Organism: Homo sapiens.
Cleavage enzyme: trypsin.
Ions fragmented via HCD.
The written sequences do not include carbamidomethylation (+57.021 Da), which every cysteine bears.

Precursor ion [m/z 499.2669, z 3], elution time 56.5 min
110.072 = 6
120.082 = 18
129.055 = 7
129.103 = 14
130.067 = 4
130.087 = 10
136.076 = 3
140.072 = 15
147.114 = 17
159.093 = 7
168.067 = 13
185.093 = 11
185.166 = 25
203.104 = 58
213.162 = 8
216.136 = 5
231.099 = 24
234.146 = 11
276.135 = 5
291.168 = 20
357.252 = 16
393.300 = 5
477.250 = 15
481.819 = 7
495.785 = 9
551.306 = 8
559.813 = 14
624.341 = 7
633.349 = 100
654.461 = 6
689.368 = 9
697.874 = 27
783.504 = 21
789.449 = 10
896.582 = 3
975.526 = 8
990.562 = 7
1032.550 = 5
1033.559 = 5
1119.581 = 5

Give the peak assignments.
147.114: y1; 234.146: y2; 291.168: y3; 477.250: y4; 990.562: y8; 495.785: y8 2+; 559.813: y9 2+; 633.349: y10 2+; 697.874: y11 2+; 231.099: b2; 129.103: y1-H2O; 130.087: y1-NH3; 216.136: y2-H2O; 551.306: y9-NH3 2+; 624.341: y10-H2O 2+; 203.104: a2; 276.135: int. FQ; 120.082: imm. F; 159.093: imm. W

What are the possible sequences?
TEFQMRLLWGSK (confidence 0.99)